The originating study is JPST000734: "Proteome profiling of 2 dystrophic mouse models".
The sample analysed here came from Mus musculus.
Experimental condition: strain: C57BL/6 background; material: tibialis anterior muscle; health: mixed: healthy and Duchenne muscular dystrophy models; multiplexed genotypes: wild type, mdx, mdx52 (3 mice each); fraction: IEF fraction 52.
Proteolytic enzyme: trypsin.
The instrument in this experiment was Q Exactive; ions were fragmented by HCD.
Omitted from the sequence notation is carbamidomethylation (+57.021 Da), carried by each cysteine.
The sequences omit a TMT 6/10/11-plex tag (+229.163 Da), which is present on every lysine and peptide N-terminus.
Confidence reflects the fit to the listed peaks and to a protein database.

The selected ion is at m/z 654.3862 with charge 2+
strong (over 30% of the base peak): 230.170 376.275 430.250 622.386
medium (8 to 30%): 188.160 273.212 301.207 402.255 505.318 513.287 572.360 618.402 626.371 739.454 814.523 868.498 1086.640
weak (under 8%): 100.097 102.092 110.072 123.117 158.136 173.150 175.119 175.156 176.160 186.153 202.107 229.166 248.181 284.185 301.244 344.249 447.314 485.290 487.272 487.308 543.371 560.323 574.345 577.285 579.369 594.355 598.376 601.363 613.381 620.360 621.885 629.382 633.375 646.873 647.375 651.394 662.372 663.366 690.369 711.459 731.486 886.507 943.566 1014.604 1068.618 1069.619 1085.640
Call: AEM[+15.9949]IIEK, 0.99
Precursor error: +0.5 ppm
Share of listed intensity explained: 72%
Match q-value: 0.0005
Source protein: Retinoid-inducible serine carboxypeptidase (Scpep1, Q920A5)
Residues: 256-262
Species: Mus musculus
Order not shown by the fragments: none
Matched peaks: [(376.275, "y1"), (505.318, "y2"), (618.402, "y3"), (731.486, "y4"), (301.207, "b1"), (430.250, "b2"), (577.285, "b3"), (690.369, "b4"), (487.308, "y2-H2O"), (814.523, "y5-CH4SO"), (943.566, "y6-CH4SO"), (513.287, "b3-CH4SO"), (626.371, "b4-CH4SO"), (739.454, "b5-CH4SO"), (868.498, "b6-CH4SO"), (273.212, "a1"), (402.255, "a2"), (662.372, "a4"), (622.386, "precursor-CH4SO++"), (230.170, "cleaved tag")]